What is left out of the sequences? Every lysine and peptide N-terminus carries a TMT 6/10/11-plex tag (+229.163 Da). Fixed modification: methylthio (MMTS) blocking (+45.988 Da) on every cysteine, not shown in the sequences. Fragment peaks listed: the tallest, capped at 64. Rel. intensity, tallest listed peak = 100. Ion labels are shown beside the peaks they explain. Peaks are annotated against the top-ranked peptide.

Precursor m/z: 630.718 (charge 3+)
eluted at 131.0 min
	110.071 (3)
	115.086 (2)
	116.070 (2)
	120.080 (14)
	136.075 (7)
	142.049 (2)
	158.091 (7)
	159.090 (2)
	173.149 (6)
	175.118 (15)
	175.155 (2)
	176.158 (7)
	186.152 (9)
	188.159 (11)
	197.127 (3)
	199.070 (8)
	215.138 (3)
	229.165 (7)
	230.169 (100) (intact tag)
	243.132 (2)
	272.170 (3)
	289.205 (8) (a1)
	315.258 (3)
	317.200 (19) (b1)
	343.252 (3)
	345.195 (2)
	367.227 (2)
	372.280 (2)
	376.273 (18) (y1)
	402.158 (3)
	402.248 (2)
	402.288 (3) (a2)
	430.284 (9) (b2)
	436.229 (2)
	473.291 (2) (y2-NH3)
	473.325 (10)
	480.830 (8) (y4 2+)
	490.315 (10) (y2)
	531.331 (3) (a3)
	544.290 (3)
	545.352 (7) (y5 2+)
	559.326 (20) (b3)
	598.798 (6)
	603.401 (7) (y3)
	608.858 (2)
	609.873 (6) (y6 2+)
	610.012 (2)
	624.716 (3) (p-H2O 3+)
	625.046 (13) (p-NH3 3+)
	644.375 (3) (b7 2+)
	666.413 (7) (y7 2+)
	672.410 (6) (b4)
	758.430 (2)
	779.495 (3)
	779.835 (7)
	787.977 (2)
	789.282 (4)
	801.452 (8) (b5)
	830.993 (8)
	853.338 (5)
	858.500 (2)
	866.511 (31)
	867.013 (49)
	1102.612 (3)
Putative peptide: SLEIEEKINK
Certainty: very high, 99%
Lower-ranked matches: -
Chemical formula: C76[13C]12H151N16[15N]3O25
Matched intensity: 49%
Order not shown by the fragments: none

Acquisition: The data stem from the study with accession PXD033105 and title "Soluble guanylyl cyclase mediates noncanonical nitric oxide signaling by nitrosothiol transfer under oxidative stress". Organisms in this study: Mus musculus and Rattus norvegicus. The peptides result from digestion with trypsin. The instrument was Q Exactive HF.